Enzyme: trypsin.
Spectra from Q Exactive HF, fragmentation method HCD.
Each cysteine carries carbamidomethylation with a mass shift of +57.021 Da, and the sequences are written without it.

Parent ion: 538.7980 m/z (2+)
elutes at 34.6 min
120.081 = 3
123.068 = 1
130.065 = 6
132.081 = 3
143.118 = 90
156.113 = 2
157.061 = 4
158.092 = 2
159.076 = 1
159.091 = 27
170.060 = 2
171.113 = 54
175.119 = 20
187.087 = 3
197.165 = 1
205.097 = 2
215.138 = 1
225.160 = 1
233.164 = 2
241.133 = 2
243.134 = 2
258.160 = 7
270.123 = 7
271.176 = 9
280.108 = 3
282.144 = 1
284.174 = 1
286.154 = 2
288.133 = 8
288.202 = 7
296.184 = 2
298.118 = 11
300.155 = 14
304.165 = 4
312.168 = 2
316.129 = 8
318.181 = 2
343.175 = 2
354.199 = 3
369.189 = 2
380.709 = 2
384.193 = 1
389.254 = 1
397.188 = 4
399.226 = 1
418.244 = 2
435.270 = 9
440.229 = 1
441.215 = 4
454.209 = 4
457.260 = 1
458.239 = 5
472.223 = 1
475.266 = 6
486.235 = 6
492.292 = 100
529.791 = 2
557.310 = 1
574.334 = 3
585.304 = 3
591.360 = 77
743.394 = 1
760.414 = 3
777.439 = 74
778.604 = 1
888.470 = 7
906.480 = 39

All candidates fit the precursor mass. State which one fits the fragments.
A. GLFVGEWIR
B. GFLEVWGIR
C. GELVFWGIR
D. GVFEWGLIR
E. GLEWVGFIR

E, GLEWVGFIR. The counts of b and y ions that match are 5 for A, 4 for B, 5 for C, 3 for D and 12 for E.

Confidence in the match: 99%
Matched peaks:
* 120.081 = Imm-F
* 143.118 = a2
* 158.092 = y1-17
* 159.091 = Imm-W
* 171.113 = b2
* 175.119 = y1
* 205.097 = int GF
* 215.138 = int LE-28
* 243.134 = int LE
* 258.160 = int WV-28
* 271.176 = y2-17
* 282.144 = b3-18
* 286.154 = int WV
* 288.133 = int EW-28
* 288.202 = y2
* 296.184 = y5(2+)
* 298.118 = int EW-18
* 300.155 = b3
* 304.165 = int VGF
* 316.129 = int EW
* 318.181 = int GFI
* 343.175 = int WVG
* 380.709 = y6-17(2+)
* 418.244 = y3-17
* 435.270 = y3
* 458.239 = a4
* 475.266 = y4-17
* 486.235 = b4
* 492.292 = y4
* 529.791 = precursor-18(2+)
* 557.310 = a5
* 574.334 = y5-17
* 585.304 = b5
* 591.360 = y5
* 760.414 = y6-17
* 777.439 = y6
* 888.470 = y7-18
* 906.480 = y7